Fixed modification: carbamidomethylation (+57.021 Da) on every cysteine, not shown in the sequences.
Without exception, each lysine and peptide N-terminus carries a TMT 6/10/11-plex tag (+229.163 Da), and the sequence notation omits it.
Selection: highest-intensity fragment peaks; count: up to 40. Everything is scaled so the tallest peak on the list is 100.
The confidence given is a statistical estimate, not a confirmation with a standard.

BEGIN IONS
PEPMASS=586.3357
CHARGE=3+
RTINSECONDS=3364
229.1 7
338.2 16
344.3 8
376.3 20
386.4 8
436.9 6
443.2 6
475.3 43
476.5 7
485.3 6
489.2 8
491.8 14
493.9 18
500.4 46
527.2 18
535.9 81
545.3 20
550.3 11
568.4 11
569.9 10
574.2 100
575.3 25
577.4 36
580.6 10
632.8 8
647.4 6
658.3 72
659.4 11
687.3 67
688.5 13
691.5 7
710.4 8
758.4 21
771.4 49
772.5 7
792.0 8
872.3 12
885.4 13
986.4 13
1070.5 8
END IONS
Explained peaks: 338.2: y2; 475.3: y3; 574.2: y4; 687.3: y5; 344.3: y5++; 758.4: y6; 872.3: y7; 436.9: y7++; 986.4: y8; 493.9: y8++; 550.3: y9++; 545.3: b3; 658.3: b4; 771.4: b5; 885.4: b6; 443.2: b6++; 500.4: b7++; 1070.5: b8; 535.9: b8++; 710.4: b11++; 792.0: b12++; 632.8: b10-H2O++; 580.6: precursor-H2O+++; 575.3: y4 M+1; 659.4: b4 M+1; 688.5: y5 M+1; 772.5: b5 M+1
Ranked matches:
#1 VSEIINNAIVHYR (99%)
Mods: only the fixed ones | Calculated monoisotopic mass: 1755.9835 Da | Bond coverage: 10 of 12 | Protein match: Tetraspanin-33 (TSPAN33, Q86UF1)

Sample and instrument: The sample is from Homo sapiens. Sample conditions: material: cells (streptavidin-enriched proximity-labeled proteins); genotype: doxycycline-inducible AT1R-APEX overexpression; extract: biotin-streptavidin enrichment; method: TMT multiplexed labeling, Orbitrap. The peptides come from proteins digested with trypsin. Peptides were fragmented with CID. Fragment tolerance: 0.5 m/z.